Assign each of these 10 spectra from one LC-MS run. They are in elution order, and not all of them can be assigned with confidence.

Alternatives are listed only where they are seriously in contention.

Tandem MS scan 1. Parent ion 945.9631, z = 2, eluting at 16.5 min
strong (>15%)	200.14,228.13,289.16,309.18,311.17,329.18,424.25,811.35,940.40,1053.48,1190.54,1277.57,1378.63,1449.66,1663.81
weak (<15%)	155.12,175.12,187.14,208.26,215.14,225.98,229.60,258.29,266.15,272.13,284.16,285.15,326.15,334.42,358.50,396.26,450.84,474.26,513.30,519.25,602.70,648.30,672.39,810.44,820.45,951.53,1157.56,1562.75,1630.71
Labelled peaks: 175.12 (y1 +R), 289.16 (y2 +N), 519.25 (y4 +TE), 648.30 (y5 +E), 811.35 (y6 +Y), 940.40 (y7 +E), 1053.48 (y8 +I), 1190.54 (y9 +H), 1277.57 (y10 +S), 1378.63 (y11 +T), 1449.66 (y12 +A), 1562.75 (y13 +I), 1663.81 (y14 +T), 228.13 (b2 +[Carbamidomethyl]-GI), 329.18 (b3 +T), 513.30 (b5 +IA), 951.53 (b9), 272.13 (y2-NH3), 311.17 (b3-H2O), 424.25 (b4-H2O), 200.14 (a2), 187.14 (int(IT-CO)), 215.14 (int(IT)), 326.15 (int(TSH))
Ranked matches:
#1 [Carbamidomethyl]-GITIATSHIEYETENR - moderate

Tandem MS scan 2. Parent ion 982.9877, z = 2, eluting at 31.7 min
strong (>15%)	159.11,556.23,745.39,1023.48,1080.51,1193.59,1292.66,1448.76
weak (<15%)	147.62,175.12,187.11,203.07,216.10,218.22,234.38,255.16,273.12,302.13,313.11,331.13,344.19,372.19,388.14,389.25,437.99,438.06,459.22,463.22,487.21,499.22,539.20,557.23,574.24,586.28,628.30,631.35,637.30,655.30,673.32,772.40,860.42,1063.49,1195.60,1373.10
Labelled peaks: 175.12 (y1 +R), 389.25 (y3 +TL), 631.35 (y5 +NQ), 745.39 (y6 +N), 860.42 (y7 +N[Deamidated]), 1023.48 (y8 +Y), 1080.51 (y9 +G), 1193.59 (y10 +I), 1292.66 (y11 +V), 1448.76 (y13 +GV), 187.11 (b2 +SV), 302.13 (b3 +D), 574.24 (b6 +SQG), 673.32 (b7 +V), 1063.49 (y9-NH3), 499.22 (b5-H2O), 556.23 (b6-H2O), 557.23 (b6-NH3), 655.30 (b7-H2O), 159.11 (a2), 203.07 (int(DS)), 216.10 (int(SQ)), 273.12 (int(SQG)), 313.11 (int(DSQ-H2O)), 331.13 (int(DSQ)), 372.19 (int(SQGV)), 388.14 (int(DSQG))
Ranked matches:
#1 SVDSQGVVIGYN[Deamidated]NNQTLR - high
#2 SVDSQGVVIGYNN[Deamidated]NQTLR - very low
The site of the modification is ambiguous.
Theoretical neutral mass: 1963.9599 Da | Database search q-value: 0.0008 | From protein: HugZ family heme oxygenase (HG562_01845, A0AAE7TS34) | Protein's organism: Helicobacter pylori

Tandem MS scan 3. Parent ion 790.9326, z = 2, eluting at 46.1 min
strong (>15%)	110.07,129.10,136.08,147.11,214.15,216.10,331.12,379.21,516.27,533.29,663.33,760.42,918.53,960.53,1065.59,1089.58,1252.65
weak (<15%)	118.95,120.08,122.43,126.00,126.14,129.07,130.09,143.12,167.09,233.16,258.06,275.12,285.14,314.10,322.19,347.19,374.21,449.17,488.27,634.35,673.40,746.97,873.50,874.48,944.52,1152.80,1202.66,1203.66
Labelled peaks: 147.11 (y1 +K), 918.53 (y8), 1065.59 (y9 +F), 1202.66 (y10 +H), 129.07 (b1 +[Carbamidomethyl]-A), 379.21 (b3 +LH), 516.27 (b4 +H), 663.33 (b5 +F), 129.10 (y1-H2O), 130.09 (y1-NH3), 214.15 (a2), 488.27 (a4), 275.12 (int(HH)), 285.14 (int(HF)), 374.21 (int(PLY)), 110.07 (immonium H), 120.08 (immonium F), 136.08 (immonium Y), 1203.66 (y10 M+1)
Ranked matches:
#1 [Carbamidomethyl]-ALHHFPLYIEGVK - very low
#2 ALH[Carbamidomethyl]HFPLYIEGVK - very low
The site of the modification is ambiguous.

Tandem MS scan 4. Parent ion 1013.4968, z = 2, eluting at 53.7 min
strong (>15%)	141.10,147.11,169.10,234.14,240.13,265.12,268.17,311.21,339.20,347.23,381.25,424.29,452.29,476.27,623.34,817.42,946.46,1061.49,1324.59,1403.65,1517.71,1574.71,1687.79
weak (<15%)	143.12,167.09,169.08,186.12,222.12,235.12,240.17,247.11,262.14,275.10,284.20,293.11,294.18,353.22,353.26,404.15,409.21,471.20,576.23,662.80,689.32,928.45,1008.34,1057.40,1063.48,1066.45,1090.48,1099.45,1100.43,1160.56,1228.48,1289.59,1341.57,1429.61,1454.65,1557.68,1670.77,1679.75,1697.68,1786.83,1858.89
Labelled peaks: 147.11 (y1 +K), 234.14 (y2 +S), 347.23 (y3 +L), 476.27 (y4 +E), 817.42 (y6 +H[Carbamidomethyl]F), 946.46 (y7 +E), 1061.49 (y8 +D), 1160.56 (y9 +V), 1574.71 (y13), 1687.79 (y14 +L), 169.10 (b2 +AP), 240.13 (b3 +A), 339.20 (b4 +V), 452.29 (b5 +L), 1403.65 (b13), 1679.75 (b15 +FE), 928.45 (y7-H2O), 1557.68 (y13-NH3), 1670.77 (y14-NH3), 222.12 (b3-H2O), 141.10 (a2), 311.21 (a4), 424.29 (a5), 268.17 (int(PAV)), 284.20 (int(AVL)), 381.25 (int(PAVL)), 471.20 (int(EH[Carbamidomethyl]F))
Ranked matches:
#1 APAVLGNNEVDEH[Carbamidomethyl]FELSK - moderate

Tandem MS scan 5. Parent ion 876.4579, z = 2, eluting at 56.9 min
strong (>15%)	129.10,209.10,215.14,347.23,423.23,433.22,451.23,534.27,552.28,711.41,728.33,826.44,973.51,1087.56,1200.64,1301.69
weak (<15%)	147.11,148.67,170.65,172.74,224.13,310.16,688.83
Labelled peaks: 147.11 (y1 +K), 347.23 (y3 +SL), 711.41 (y6 +HNL), 826.44 (y7 +N[Deamidated]), 973.51 (y8 +F), 1087.56 (y9 +N), 1200.64 (y10 +I), 1301.69 (y11 +T), 451.23 (b4), 552.28 (b5 +T), 129.10 (y1-H2O), 433.22 (b4-H2O), 534.27 (b5-H2O), 215.14 (a2), 423.23 (a4), 209.10 (int(AH))
Ranked matches:
#1 ELAHTINFN[Deamidated]HNLSLK - high
Theoretical neutral mass: 1750.9002 Da | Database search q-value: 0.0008

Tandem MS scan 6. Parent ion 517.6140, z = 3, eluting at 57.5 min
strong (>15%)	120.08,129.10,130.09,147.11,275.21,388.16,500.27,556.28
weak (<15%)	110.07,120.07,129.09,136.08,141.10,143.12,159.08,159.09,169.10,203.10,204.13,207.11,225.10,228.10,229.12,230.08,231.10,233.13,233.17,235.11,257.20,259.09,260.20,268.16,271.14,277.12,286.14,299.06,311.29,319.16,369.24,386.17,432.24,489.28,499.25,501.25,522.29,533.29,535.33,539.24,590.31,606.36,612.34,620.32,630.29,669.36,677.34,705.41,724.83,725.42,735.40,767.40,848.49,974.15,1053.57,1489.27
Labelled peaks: 147.11 (y1 +K), 275.21 (y2 +K), 535.33 (y4 +PY), 268.16 (y4++), 606.36 (y5 +A), 735.40 (y6 +E), 848.49 (y7 +I), 271.14 (b2 +[Carbamidomethyl]-VN), 386.17 (b3 +D), 499.25 (b4 +L), 556.28 (b5 +G), 130.09 (y1-NH3), 257.20 (y2-H2O), 489.28 (y8-H2O++), 539.24 (b5-NH3), 129.10 (a1), 141.10 (int(AP-CO)), 169.10 (int(AP)), 229.12 (int(DL)), 230.08 (int(ND)), 286.14 (int(DLG)), 120.08 (immonium F), 136.08 (immonium Y)
Ranked matches:
#1 [Carbamidomethyl]-VNDLGFIEAPYKK - moderate

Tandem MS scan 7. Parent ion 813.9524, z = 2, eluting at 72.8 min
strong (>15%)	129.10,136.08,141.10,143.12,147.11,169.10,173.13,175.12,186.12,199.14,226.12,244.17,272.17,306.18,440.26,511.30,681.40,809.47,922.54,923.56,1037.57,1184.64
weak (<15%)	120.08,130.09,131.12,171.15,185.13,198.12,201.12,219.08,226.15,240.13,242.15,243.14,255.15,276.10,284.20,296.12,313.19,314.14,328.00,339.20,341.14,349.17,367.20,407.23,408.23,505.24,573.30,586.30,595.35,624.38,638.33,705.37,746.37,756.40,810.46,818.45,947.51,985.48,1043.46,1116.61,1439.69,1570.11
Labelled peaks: 175.12 (y1 +R), 272.17 (y2 +P), 440.26 (y4 +PA), 511.30 (y5 +A), 624.38 (y6 +I), 681.40 (y7 +G), 809.47 (y8 +Q), 922.54 (y9 +L), 1037.57 (y10 +D), 1184.64 (y11 +F), 705.37 (b6), 818.45 (b7 +L), 1116.61 (b10 +QGI), 255.15 (y2-NH3), 240.13 (b2-H2O), 573.30 (b5-NH3), 141.10 (int(AP-CO)), 169.10 (int(AP)), 185.13 (int(IA)), 186.12 (int(GK)), 242.15 (int(LQ)), 339.20 (int(GIAP)), 120.08 (immonium F)
Ranked matches:
#1 [Carbamidomethyl]-SLGKFDLQGIAPAPR - low
#2 SLGK[Carbamidomethyl]FDLQGIAPAPR - very low
The site of the modification is ambiguous.

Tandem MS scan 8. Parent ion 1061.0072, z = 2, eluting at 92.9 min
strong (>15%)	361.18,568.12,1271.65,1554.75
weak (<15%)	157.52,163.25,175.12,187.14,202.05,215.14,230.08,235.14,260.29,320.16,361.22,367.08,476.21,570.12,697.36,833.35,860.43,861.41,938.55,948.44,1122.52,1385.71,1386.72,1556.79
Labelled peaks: 175.12 (y1 +R), 361.18 (y3 +GE), 476.21 (y4 +N[Deamidated]), 861.41 (y8), 948.44 (y9 +S), 1271.65 (y12 +PIL), 1385.71 (y13 +N), 215.14 (b2 +TI), 1556.79 (b14-H2O), 187.14 (a2), 1386.72 (y13 M+1)
Ranked matches:
#1 TIDNYENPILSSNLAN[Deamidated]GER - high
Theoretical neutral mass: 2120.0022 Da | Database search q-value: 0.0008

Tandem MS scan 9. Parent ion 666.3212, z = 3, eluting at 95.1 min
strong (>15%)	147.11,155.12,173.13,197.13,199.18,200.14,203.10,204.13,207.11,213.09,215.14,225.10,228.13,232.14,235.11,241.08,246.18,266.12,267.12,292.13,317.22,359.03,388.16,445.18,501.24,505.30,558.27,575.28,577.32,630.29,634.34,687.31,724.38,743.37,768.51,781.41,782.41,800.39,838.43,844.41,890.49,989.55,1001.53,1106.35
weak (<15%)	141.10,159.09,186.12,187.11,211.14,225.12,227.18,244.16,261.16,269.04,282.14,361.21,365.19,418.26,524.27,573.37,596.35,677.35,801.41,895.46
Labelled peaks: -
Ranked matches: no confident match

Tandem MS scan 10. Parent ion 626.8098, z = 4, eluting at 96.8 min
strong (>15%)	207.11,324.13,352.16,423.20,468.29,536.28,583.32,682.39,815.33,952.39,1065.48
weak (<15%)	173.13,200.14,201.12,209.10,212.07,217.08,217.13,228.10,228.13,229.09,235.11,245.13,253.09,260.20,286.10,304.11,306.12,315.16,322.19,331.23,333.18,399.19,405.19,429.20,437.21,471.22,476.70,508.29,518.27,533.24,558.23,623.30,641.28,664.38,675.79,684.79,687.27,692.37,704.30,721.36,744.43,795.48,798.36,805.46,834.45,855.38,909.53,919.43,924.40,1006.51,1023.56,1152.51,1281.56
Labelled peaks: 260.20 (y2 +IK), 331.23 (y3 +A), 468.29 (y4 +H), 583.32 (y5 +D), 682.39 (y6 +V), 228.13 (y6+++), 795.48 (y7 +I), 909.53 (y8 +N), 1023.56 (y9 +N), 558.23 (b4), 687.27 (b5 +E), 815.33 (b6 +Q), 952.39 (b7 +H), 476.70 (b7++), 1065.48 (b8 +I), 533.24 (b8++), 1152.51 (b9 +S), 1281.56 (b10 +E), 641.28 (b10++), 684.79 (b11++ +S), 798.36 (b13++ +IN), 855.38 (b14++ +N), 664.38 (y6-H2O), 675.79 (b11-H2O++), 924.40 (a7), 173.13 (int(IS-CO)), 201.12 (int(IS)), 209.10 (int(HA)), 217.08 (int(SE)), 229.09 (int(NN)), 253.09 (int(DH)), 286.10 (int(SES-H2O)), 304.11 (int(SES)), 315.16 (int(SIN)), 322.19 (int(HAI)), 324.13 (int(DHA)), 352.16 (int(VDH)), 423.20 (int(VDHA)), 437.21 (int(DHAI))
Ranked matches:
#1 [Carbamidomethyl]-AYEHEQHISESINNIVDHAIK - very low
#2 AYEH[Carbamidomethyl]EQHISESINNIVDHAIK - very low
#3 AYE[Carbamidomethyl]HEQHISESINNIVDHAIK - very low
The site of the modification is ambiguous.

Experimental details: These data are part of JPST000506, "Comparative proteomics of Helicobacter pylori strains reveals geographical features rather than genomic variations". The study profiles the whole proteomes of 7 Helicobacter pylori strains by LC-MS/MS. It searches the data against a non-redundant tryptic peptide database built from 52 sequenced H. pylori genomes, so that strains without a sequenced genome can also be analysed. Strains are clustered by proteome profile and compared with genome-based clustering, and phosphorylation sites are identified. The sample: organism: Helicobacter pylori. Peptides were produced with trypsin as the protease.